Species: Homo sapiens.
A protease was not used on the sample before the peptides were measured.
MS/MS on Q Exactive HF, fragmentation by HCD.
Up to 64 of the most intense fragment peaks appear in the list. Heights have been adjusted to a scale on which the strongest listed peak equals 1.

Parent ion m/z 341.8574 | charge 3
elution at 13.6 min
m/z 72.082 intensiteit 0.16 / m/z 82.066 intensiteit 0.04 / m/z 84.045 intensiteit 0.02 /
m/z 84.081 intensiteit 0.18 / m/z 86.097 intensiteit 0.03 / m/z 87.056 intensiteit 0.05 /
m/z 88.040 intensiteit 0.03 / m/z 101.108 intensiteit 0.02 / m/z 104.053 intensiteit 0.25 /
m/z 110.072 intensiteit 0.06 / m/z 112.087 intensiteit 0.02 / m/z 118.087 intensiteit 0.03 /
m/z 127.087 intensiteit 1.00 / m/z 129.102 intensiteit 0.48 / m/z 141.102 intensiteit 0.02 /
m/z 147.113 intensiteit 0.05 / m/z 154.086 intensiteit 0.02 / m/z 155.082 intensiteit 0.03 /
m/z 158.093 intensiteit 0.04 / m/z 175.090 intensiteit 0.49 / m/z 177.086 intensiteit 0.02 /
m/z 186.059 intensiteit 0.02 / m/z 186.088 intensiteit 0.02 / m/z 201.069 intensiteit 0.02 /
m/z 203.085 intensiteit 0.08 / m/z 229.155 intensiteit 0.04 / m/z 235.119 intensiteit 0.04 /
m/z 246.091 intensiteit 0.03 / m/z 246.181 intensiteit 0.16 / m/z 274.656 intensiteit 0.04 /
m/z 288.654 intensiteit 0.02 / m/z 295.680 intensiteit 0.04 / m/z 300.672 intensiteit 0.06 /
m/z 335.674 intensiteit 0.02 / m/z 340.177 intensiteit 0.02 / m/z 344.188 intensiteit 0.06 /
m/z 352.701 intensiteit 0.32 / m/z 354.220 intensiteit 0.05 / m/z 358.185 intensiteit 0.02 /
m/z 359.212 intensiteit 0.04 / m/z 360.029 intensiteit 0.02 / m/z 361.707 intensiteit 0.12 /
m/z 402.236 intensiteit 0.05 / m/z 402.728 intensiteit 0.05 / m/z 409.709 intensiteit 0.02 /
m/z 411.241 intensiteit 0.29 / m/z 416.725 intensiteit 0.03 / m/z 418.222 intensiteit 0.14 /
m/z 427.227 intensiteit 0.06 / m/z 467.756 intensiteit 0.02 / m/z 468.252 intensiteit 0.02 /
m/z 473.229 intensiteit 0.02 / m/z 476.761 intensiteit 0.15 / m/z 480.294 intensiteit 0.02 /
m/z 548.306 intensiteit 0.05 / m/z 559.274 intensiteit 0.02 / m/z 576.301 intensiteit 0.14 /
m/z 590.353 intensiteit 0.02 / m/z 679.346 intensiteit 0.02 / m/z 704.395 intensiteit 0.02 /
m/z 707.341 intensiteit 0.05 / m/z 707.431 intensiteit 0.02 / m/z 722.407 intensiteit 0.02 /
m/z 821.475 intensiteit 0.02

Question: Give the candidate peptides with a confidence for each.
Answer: {"AMNARPHKV": 0.99}

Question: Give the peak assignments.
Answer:
72.082  immonium V
84.081  immonium K-NH3
87.056  immonium N
101.108  immonium K
104.053  immonium M
110.072  immonium H
112.087  immonium R-NH3
118.087  y1
175.090  a2
203.085  b2
229.155  y2-NH3
246.181  y2
354.220  y6^2
402.728  y7-NH3^2
411.241  y7^2
468.252  y8-NH3^2
473.229  int(MNAR)
476.761  y8^2
480.294  y4
707.431  y6
821.475  y7

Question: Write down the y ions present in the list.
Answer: y1, y2, y4, y6, y7 and y8.

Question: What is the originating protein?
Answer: Heterogeneous nuclear ribonucleoprotein A1 (HNRNPA1, P09651), residues 71 to 79 (other genes whose proteins hold it: 1).

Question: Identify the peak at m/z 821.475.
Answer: The ion observed at m/z 821.475 is y7. It represents the last 7 residues (NARPHKV), charge 1+.